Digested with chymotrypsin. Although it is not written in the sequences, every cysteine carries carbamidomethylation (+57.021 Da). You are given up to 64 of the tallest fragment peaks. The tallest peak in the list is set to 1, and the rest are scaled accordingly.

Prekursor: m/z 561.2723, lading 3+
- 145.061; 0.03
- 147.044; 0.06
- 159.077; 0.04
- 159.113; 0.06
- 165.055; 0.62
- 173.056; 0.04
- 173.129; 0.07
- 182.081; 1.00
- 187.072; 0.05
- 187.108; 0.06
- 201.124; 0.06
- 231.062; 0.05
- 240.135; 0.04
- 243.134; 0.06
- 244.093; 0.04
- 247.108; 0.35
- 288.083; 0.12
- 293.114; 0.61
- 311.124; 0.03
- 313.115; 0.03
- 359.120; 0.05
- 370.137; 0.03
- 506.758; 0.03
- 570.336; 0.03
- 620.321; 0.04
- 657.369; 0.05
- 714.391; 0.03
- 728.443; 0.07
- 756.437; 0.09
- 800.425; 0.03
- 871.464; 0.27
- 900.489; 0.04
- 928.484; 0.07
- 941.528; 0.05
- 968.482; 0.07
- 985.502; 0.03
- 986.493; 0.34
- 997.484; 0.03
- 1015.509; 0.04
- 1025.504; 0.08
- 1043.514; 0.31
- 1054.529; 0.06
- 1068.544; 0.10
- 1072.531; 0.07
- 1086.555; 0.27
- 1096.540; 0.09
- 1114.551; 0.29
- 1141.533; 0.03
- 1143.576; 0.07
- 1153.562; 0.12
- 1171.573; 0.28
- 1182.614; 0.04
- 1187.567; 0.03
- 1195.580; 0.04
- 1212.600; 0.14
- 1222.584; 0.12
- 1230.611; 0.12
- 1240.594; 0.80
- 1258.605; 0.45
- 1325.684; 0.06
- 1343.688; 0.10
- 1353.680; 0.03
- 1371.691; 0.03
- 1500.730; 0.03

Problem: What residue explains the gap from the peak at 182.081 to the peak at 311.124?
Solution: Taking the difference yields 129.043, in agreement with glutamate (E), residue mass 129.043.

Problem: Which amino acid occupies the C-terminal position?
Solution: Y = tyrosine.

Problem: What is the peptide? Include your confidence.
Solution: GEKRVSVDDGAGSIEY - 0.98

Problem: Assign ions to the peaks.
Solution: 145.061 = int GS, 159.077 = a2, 159.113 = int VS-CO, 173.056 = int DG, 173.129 = int SI-CO, 182.081 = y1, 187.072 = b2, 187.108 = int VS, 201.124 = int SI, 231.062 = int DD, 243.134 = int IE, 244.093 = int DGA, 288.083 = int DDG, 293.114 = y2-H2O, 311.124 = y2, 359.120 = int DDGA, 570.336 = b5, 657.369 = b6, 728.443 = a7, 756.437 = b7, 871.464 = b8, 968.482 = b9-H2O, 986.493 = b9, 1025.504 = b10-H2O, 1043.514 = b10, 1086.555 = a11, 1096.540 = b11-H2O, 1114.551 = b11, 1143.576 = a12, 1153.562 = b12-H2O, 1171.573 = b12, 1230.611 = a13, 1240.594 = b13-H2O, 1258.605 = b13, 1343.688 = a14, 1353.680 = b14-H2O, 1371.691 = b14, 1500.730 = b15

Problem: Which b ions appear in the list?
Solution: b2, b5, b6, b7, b8, b9, b10, b11, b12, b13, b14 and b15.

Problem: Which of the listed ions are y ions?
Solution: y1 and y2.